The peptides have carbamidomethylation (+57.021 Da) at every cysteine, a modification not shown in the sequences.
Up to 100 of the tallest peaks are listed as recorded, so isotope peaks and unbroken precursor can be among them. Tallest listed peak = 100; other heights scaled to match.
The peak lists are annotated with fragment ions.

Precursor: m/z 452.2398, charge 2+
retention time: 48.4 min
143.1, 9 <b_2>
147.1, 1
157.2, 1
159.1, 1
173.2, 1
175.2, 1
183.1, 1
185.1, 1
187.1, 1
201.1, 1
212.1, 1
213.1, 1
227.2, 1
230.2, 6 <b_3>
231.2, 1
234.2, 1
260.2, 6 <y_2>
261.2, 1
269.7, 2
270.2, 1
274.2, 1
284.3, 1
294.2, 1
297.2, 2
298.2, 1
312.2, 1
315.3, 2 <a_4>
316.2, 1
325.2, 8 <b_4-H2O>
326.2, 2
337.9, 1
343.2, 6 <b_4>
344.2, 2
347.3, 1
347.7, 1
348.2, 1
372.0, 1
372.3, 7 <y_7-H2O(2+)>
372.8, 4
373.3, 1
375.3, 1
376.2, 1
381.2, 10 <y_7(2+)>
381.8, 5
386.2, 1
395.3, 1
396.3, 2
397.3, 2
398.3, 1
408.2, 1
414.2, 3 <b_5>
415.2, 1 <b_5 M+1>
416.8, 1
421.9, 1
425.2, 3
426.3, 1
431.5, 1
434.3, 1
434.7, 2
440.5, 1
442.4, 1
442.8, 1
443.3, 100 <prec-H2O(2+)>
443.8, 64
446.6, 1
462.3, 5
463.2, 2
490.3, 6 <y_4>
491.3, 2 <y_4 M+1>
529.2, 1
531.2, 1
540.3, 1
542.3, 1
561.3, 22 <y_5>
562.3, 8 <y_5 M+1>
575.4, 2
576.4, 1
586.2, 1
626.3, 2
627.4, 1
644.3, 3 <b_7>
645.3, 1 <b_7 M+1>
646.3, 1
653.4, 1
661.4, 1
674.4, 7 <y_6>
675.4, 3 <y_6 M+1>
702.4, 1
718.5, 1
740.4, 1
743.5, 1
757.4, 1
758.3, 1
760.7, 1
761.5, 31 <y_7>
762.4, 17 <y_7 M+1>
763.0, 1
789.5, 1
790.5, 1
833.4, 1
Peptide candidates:
- AASLADDLK, almost certain
Calculated monoisotopic mass: 902.4709 Da; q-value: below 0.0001; From protein: Acetohydroxy-acid reductoisomerase (AB1Y20_017061, A0AB34I7U5); Organism: Prymnesium parvum; Order taken from the database: L8-K9

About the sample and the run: Sample: Prymnesium parvum. Experimental condition: strain: 12B1; material: lyophilized cell pellet; extract: tryptic peptides (urea/SDS lysate). Protein cleavage by trypsin. The spectra come from Orbitrap Fusion, and fragmentation was by CID. Fragment m/z values are accurate only to about 0.5.